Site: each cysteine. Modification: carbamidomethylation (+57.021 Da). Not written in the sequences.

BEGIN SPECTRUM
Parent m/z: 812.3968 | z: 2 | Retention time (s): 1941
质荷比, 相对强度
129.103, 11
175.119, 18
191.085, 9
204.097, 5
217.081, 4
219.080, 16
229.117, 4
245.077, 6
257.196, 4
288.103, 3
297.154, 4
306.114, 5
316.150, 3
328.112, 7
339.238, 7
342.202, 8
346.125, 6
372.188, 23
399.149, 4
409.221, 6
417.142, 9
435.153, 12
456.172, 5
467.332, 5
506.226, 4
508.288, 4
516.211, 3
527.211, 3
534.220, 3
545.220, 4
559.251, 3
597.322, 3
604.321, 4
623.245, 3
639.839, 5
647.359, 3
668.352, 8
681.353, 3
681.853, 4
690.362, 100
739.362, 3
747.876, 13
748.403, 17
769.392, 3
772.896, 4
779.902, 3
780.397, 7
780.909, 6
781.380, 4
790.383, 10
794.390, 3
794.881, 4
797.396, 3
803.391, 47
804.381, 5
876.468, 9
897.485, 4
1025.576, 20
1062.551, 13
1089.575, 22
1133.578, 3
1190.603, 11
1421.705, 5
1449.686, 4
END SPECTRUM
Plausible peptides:
1) EDTAGAWQTRVSFR 99%
Elemental formula: C70H106N22O23 | Precursor error: -0.7 ppm | Neutral mass: 1622.779 Da | Order not shown by the fragments: G5-A6, W7-R10, S12-F13
Fragment assignments:
175.119: y1
217.081: a2
245.077: b2
328.112: b3-H2O
346.125: b3
399.149: b4-H2O
409.221: y3
456.172: b5-H2O
508.288: y4
527.211: b6-H2O
545.220: b6
604.321: y10^2+
639.839: y11^2+
647.359: y5-NH3
681.353: y12-H2O^2+
681.853: y12-NH3^2+
690.362: y12^2+
739.362: y13-NH3^2+
747.876: y13^2+
748.403: y6-NH3
803.391: prec-H2O^2+
876.468: y7-NH3
1062.551: y8-NH3
1133.578: y9-NH3
1190.603: y10-NH3
1449.686: b13

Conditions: Sample details: run type: standard. Acquired with HCD fragmentation. Origin: chemical peptide synthesis.